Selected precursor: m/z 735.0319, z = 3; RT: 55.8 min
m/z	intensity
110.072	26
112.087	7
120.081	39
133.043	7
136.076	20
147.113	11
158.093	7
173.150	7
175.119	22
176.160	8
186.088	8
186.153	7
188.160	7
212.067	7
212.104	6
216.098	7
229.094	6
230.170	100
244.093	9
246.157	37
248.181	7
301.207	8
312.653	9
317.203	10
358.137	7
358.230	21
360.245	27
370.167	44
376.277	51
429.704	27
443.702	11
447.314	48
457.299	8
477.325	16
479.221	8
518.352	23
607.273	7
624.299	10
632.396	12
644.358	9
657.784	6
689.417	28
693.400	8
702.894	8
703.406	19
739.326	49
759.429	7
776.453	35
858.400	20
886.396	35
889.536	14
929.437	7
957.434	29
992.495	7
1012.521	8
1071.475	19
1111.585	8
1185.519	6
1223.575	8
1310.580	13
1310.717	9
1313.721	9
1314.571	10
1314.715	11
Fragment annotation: 112.087 [immonium R-NH3], 120.081 [immonium F], 158.093 [int(AN-CO)], 186.088 [int(AN)], 216.098 [int(NE-CO)], 229.094 [int(NN)], 230.170 [tag ion], 244.093 [int(NE)], 312.653 [b3^2+], 317.203 [b1], 358.137 [int(NNE)], 370.167 [b4^2+], 376.277 [y1], 443.702 [b5^2+], 447.314 [y2], 479.221 [b6^2+], 518.352 [y3], 607.273 [b3-NH3], 624.299 [b3], 632.396 [y4], 657.784 [b9^2+], 689.417 [y5], 739.326 [b4], 759.429 [y6-NH3], 776.453 [y6], 858.400 [a5], 886.396 [b5], 889.536 [y7], 929.437 [a6], 957.434 [b6], 1071.475 [b7], 1185.519 [b8], 1314.571 [b9]
Peptide call: (tmt)-SC(triox)RDFANNELSGNAAK(tmt) [strong]
Formula: C84[13C]8H149N25[15N]2O33S
Cleavages seen: 14 of 15
Organism: Drosophila melanogaster
Precursor neutral mass: 2202.074 Da
Order not shown by the fragments: C2-R3

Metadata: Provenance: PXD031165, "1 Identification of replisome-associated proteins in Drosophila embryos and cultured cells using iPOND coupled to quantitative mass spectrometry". Sampled organism(s): Drosophila melanogaster. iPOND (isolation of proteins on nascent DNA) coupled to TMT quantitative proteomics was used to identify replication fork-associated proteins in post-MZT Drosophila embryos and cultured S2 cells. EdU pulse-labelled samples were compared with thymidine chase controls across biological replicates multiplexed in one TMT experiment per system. Experimental condition: extract: iPOND streptavidin pull-down of EdU-labelled nascent chromatin; multiplexed conditions: EdU pulse and thymidine chase replicates. Protease used: trypsin. Fragmentation by HCD.